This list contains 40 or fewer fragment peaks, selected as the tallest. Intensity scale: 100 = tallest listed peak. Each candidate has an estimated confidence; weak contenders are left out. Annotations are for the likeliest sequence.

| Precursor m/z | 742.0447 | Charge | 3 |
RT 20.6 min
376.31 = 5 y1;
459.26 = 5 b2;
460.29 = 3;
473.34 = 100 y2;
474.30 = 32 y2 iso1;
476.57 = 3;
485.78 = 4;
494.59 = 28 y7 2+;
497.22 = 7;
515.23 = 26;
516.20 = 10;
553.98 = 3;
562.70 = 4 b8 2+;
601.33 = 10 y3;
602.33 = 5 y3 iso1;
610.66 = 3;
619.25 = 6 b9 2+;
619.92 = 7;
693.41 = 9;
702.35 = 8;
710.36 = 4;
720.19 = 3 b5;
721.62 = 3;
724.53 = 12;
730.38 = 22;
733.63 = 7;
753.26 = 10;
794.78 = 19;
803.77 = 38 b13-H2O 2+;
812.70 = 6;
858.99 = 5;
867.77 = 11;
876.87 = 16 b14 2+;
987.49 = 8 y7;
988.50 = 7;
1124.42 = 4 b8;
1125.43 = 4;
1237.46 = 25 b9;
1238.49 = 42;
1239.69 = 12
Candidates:
  (tmt)-TQSSSC(cam)EDLPSTTQPK(tmt), confident
Elemental formula: C86[13C]8H156N22[15N]2O35S | Matched intensity: 54% | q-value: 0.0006 | Protein match: Isoform 3 of Peripheral plasma membrane protein CASK (CASK, O14936-3) | Precursor neutral mass: 2223.112 Da | Order taken from the database: T1-Q2, C6-D8, P10-T13

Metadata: Organism: Homo sapiens. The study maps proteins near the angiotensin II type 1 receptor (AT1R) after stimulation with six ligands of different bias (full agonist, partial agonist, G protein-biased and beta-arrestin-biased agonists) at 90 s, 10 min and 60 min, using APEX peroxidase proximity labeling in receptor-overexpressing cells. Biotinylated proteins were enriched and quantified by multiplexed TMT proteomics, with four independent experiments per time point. Experimental condition: material: cells (streptavidin-enriched proximity-labeled proteins); genotype: doxycycline-inducible AT1R-APEX overexpression; extract: biotin-streptavidin enrichment; method: TMT multiplexed labeling, Orbitrap. Enzyme: trypsin. MS/MS fragmentation: CID. MS2 resolution: low (0.5 m/z tolerance).